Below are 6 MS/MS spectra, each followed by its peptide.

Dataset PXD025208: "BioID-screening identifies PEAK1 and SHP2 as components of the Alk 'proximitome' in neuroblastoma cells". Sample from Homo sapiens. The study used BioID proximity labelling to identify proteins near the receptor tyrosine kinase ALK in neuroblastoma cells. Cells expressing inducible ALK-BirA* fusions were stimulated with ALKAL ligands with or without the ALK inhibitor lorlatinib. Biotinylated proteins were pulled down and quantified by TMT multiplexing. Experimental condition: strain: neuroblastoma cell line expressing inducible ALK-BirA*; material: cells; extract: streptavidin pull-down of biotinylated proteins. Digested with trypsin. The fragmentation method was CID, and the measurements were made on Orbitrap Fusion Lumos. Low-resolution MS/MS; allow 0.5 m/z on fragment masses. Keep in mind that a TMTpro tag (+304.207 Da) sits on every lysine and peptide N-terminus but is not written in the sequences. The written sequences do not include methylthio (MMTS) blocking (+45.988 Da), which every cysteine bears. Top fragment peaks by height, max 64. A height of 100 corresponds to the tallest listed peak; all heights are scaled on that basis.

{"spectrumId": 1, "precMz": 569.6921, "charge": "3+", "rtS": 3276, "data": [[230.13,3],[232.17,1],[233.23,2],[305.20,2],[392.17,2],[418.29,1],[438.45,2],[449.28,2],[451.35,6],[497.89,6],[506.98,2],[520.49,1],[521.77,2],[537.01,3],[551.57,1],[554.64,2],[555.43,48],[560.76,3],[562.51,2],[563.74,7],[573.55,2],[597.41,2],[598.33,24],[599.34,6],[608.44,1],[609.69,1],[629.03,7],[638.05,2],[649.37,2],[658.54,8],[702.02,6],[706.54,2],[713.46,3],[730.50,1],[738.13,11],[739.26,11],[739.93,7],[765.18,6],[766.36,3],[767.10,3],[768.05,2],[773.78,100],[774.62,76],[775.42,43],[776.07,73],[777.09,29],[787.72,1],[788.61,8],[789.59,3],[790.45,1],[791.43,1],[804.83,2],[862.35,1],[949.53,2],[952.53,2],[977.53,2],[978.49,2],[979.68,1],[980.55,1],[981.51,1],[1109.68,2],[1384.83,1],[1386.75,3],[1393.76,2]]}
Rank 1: SGLKDFK
P(correct): 99%
Molecular formula: C60[13C]21H134N12[15N]6O20 | Cleavages seen: 5 of 6 | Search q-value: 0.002 | Precursor neutral mass: 1706.054 Da
Assignments: 451.35: y1; 497.89: b4++; 555.43: b5++; 562.51: b3; 563.74: prec-H2O+++; 598.33: y2; 599.34: y2 M+1; 629.03: b6++; 658.54: y6++; 713.46: y3

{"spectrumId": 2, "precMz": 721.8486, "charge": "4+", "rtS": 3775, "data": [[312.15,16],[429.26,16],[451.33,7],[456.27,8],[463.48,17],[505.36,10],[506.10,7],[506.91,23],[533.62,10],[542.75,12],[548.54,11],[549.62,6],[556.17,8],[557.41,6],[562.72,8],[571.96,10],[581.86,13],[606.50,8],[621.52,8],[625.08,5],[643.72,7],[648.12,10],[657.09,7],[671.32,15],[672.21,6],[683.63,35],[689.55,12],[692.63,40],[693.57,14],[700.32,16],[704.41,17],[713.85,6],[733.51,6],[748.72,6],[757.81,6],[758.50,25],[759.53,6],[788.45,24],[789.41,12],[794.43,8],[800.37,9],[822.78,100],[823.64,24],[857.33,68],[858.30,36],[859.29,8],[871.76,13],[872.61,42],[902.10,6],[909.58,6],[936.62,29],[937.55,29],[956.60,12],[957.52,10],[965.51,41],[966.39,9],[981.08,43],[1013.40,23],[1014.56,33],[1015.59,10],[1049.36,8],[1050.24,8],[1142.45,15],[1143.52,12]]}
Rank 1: AELAVHSAQTAMEVEGVGEDEDHR
P(correct): 99%
Molecular formula: C113[13C]7H191N33[15N]2O45S | Cleavages seen: 16 of 23 | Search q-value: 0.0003 | Protein's organism: Homo sapiens | Precursor neutral mass: 2883.365 Da
Assignments: 312.15: y2; 429.26: y7++; 463.48: b6++; 505.36: b2; 506.91: b7++; 556.17: y4; 571.96: y10++; 606.50: b9++; 657.09: b10++; 671.32: y5; 672.21: y5 M+1; 692.63: b11++; 757.81: b12++; 788.45: b5; 789.41: b5 M+1; 800.37: y6; 822.78: b13++; 857.33: y7; 858.30: y7 M+1; 936.62: b15++; 1013.40: y9; 1014.56: b17++; 1142.45: y10; 1143.52: y10 M+1

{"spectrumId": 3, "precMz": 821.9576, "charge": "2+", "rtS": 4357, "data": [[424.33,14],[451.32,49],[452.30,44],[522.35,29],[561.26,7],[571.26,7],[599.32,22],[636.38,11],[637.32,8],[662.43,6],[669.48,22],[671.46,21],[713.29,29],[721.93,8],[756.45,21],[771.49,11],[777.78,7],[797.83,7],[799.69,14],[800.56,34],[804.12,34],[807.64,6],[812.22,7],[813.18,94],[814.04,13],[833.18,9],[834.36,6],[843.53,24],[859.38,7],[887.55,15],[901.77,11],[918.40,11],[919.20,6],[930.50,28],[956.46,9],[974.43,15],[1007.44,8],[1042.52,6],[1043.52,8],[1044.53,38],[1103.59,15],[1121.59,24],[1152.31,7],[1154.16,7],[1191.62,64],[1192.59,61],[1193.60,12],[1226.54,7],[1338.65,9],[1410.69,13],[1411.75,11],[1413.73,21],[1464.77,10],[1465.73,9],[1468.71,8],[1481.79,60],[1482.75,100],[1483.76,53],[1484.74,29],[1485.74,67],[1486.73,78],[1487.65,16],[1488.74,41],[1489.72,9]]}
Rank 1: FFNSSSFAK
P(correct): 99%
Molecular formula: C65[13C]14H117N13[15N]4O20 | Cleavages seen: 8 of 8 | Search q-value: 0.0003 | Protein's organism: Homo sapiens | Precursor neutral mass: 1641.901 Da
Assignments: 424.33: a1; 451.32: y1; 522.35: y2; 571.26: a2; 599.32: b2; 669.48: y3; 713.29: b3; 756.45: y4; 800.56: b4; 813.18: prec-H2O++; 843.53: y5; 859.38: a5; 887.55: b5; 930.50: y6; 956.46: b6-H2O; 974.43: b6; 1044.53: y7; 1103.59: b7-H2O; 1121.59: b7; 1191.62: y8

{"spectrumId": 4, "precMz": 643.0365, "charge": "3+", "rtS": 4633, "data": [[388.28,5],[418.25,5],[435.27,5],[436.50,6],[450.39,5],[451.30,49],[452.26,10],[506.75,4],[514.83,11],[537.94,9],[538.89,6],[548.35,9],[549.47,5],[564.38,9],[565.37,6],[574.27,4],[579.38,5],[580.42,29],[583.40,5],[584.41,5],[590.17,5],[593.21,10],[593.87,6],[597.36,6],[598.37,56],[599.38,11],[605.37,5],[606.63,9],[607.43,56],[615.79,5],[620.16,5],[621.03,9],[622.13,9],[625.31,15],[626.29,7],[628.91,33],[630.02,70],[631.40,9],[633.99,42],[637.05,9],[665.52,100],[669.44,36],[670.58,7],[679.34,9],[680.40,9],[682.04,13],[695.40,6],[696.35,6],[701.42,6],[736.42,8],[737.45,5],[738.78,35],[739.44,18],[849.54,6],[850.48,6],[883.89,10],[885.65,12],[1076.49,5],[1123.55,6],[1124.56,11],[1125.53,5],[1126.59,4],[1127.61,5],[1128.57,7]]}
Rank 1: LPGGNEVGMVAFK
P(correct): 99%
Molecular formula: C75[13C]14H145N17[15N]4O23S | Cleavages seen: 6 of 12 | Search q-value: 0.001 | Protein's organism: Homo sapiens | Precursor neutral mass: 1926.088 Da
Assignments: 418.25: b1; 451.30: y1; 452.26: y1 M+1; 514.83: b8++; 580.42: b9++ or y2-H2O; 593.21: y8++; 598.37: y2; 599.38: y2 M+1; 621.03: b10-H2O++; 630.02: b10++; 637.05: prec-H2O+++; 665.52: b11++; 669.44: y3; 670.58: y3 M+1; 738.78: b12++

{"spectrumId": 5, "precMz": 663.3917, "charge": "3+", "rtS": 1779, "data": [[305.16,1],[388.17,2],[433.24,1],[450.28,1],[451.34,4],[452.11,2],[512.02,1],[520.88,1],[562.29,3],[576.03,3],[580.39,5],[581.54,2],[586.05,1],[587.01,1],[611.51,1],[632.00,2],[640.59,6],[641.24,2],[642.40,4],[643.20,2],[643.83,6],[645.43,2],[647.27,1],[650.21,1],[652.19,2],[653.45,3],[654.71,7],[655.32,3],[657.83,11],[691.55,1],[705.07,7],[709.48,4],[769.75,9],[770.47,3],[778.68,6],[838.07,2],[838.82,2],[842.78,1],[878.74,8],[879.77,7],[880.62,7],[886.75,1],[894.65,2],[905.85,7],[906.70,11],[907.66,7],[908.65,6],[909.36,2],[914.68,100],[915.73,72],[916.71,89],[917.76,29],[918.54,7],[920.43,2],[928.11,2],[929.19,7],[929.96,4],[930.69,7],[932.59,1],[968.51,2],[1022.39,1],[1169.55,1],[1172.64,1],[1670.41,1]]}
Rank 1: QKREEEEK
P(correct): 90%
Molecular formula: C67[13C]21H149N17[15N]6O27 | Cleavages seen: 5 of 7 | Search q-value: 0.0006 | Protein's organism: Homo sapiens | Precursor neutral mass: 1987.153 Da
Assignments: 451.34: y1; 576.03: b4++; 580.39: y2; 581.54: y2 M+1; 640.59: b5++; 657.83: prec-H2O+++; 705.07: b6++; 709.48: y3; 769.75: b7++ or y7-H2O++; 778.68: y7++

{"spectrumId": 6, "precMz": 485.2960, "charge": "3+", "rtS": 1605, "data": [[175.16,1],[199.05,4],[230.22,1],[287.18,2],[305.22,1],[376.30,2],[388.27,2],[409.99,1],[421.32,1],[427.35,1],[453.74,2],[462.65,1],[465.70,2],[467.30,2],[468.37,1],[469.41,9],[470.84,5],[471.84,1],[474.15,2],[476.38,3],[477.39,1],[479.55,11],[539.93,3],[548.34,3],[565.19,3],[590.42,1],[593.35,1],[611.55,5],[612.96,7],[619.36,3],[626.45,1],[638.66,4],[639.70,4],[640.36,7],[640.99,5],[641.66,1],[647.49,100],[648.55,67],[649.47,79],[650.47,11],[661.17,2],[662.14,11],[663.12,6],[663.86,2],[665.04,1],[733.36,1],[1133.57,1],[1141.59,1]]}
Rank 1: ATAANNKR
P(correct): 90%
Molecular formula: C49[13C]14H110N16[15N]4O18 | Cleavages seen: 4 of 7 | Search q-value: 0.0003 | Protein's organism: Homo sapiens | Precursor neutral mass: 1452.866 Da
Assignments: 453.74: y5++; 479.55: prec-H2O+++; 539.93: y7++; 548.34: b3; 619.36: b4; 640.36: b7++